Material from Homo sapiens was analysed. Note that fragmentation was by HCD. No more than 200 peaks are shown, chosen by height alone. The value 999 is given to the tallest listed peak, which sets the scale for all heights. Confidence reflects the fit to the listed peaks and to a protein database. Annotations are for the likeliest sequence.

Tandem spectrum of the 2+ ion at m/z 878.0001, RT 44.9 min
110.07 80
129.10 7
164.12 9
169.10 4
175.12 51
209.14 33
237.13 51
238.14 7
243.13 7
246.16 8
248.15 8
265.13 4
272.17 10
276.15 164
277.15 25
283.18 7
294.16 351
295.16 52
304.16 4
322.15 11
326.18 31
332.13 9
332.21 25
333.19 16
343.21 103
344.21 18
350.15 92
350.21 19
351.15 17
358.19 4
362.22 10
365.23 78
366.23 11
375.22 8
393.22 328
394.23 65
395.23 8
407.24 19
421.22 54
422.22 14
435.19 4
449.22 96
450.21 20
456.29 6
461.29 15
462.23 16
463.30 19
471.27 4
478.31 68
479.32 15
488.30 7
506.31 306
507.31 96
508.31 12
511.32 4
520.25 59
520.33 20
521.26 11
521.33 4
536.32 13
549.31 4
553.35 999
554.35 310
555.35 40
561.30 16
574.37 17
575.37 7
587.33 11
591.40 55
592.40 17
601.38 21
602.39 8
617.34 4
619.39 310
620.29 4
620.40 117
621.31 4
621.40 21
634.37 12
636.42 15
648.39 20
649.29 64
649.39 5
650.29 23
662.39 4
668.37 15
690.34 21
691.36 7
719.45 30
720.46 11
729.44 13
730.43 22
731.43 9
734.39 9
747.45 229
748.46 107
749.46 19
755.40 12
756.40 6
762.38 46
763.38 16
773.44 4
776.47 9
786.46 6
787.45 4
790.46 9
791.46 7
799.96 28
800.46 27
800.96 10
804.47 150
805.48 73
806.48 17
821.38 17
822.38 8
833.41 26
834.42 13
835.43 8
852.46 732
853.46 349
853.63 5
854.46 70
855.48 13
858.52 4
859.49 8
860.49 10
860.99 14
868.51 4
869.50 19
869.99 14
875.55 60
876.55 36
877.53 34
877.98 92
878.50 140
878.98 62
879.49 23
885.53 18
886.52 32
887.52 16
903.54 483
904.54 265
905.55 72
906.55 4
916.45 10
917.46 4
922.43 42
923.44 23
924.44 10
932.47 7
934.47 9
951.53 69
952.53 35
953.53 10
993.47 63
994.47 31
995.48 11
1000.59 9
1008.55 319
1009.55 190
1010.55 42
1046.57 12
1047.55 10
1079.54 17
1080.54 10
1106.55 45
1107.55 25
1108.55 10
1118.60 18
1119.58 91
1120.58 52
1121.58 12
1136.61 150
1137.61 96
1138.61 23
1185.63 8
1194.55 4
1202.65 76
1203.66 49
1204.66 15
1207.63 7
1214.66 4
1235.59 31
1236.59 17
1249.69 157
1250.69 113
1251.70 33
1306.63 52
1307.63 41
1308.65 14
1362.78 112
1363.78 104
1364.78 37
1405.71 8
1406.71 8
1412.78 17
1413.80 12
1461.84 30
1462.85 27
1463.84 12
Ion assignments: {"175.12": "y1", "246.16": "y2", "343.21": "y3", "456.29": "y4", "553.35": "y5", "668.37": "y6", "755.40": "y7", "852.46": "y8", "951.53": "y9", "1008.55": "y10", "1136.61": "y11", "1249.69": "y12", "1362.78": "y13", "1461.84": "y14", "799.96": "y15^2+", "294.16": "b3", "393.22": "b4", "506.31": "b5", "619.39": "b6", "747.45": "b7", "804.47": "b8", "903.54": "b9", "1000.59": "b10", "1202.65": "b12", "1412.78": "b14", "326.18": "y3-NH3", "536.32": "y5-NH3", "1118.60": "y11-H2O", "1119.58": "y11-NH3", "276.15": "b3-H2O", "375.22": "b4-H2O", "488.30": "b5-H2O", "601.38": "b6-H2O", "729.44": "b7-H2O", "786.46": "b8-H2O", "787.45": "b8-NH3", "885.53": "b9-H2O", "886.52": "b9-NH3", "1185.63": "b12-NH3", "129.10": "a2", "365.23": "a4", "478.31": "a5", "591.40": "a6", "719.45": "a7", "776.47": "a8", "875.55": "a9", "169.10": "PA internal", "209.14": "VH-CO internal", "237.13": "VH internal", "463.30": "HVLL internal", "110.07": "immonium H", "238.14": "VH internal 13C", "277.15": "b3-H2O 13C", "295.16": "b3 13C", "344.21": "y3 13C", "366.23": "a4 13C", "394.23": "b4 13C", "395.23": "b4 13C2", "479.32": "a5 13C", "507.31": "b5 13C", "508.31": "b5 13C2", "554.35": "y5 13C", "555.35": "y5 13C2", "592.40": "a6 13C", "602.39": "b6-H2O 13C", "620.40": "b6 13C", "621.40": "b6 13C2", "720.46": "a7 13C", "748.46": "b7 13C", "749.46": "b7 13C2", "800.46": "y15^2+ 13C", "800.96": "y15^2+ 13C2", "805.48": "b8 13C", "806.48": "b8 13C2", "853.46": "y8 13C", "854.46": "y8 13C2", "876.55": "a9 13C", "887.52": "b9-NH3 13C", "904.54": "b9 13C", "905.55": "b9 13C2", "906.55": "b9 13C3", "952.53": "y9 13C", "953.53": "y9 13C2", "1009.55": "y10 13C", "1010.55": "y10 13C2", "1120.58": "y11-NH3 13C", "1121.58": "y11-NH3 13C2", "1137.61": "y11 13C", "1138.61": "y11 13C2", "1203.66": "b12 13C", "1204.66": "b12 13C2", "1250.69": "y12 13C", "1251.70": "y12 13C2", "1363.78": "y13 13C", "1364.78": "y13 13C2", "1462.85": "y14 13C", "1463.84": "y14 13C2"}
Shortlist:
#1 GVHVLLQGVPSDPLPAR 99%
PTMs: none
Chemical formula: C79H131N23O22
Calculated mass: 1753.9839 Da
Precursor mass error: +1.0 ppm
Share of listed intensity explained: 81%
Organism: Homo sapiens
Order taken from the database: G1-V2